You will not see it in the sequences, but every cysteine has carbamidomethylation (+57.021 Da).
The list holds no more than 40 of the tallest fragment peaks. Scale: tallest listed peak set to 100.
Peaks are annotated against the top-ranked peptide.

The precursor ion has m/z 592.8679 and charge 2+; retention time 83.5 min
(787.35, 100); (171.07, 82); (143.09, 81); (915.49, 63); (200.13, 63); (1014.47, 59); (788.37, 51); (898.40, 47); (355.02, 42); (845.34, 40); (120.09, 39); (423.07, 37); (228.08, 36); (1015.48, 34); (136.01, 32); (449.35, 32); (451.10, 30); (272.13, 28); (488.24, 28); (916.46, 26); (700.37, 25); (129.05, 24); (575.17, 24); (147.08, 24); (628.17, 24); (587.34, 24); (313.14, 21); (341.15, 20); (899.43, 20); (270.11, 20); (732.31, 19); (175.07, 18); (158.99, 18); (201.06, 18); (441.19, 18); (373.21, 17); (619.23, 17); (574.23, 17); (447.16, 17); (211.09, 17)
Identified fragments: 787.35: y7 | 171.07: b2 | 143.09: a2 | 915.49: y8 | 1014.47: y9 | 788.37: y7 iso1 | 1015.48: y9 iso1 | 488.24: y4 | 916.46: y8 iso1 | 700.37: y6 | 129.05: y1-H2O | 147.08: y1 | 587.34: y5 | 270.11: b3 | 373.21: y3
Peptide call: AVVQSLVDLLK - 99%
PTMs: none | Formula: C54H97N13O16 | Error: +3.1 ppm | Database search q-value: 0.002 | Observed mass: 1183.721 Da | Order not shown by the fragments: A1-V2

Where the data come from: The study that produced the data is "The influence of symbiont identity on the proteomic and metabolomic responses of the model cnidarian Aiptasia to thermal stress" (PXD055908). Sample organism: Exaiptasia diaphana. Conditions of this sample: material: host tissue fraction (symbionts removed). Proteolytic enzyme: trypsin. MS/MS on Orbitrap Fusion Lumos, fragmentation by HCD. Fragment masses are of low resolution, good to about 0.5 m/z.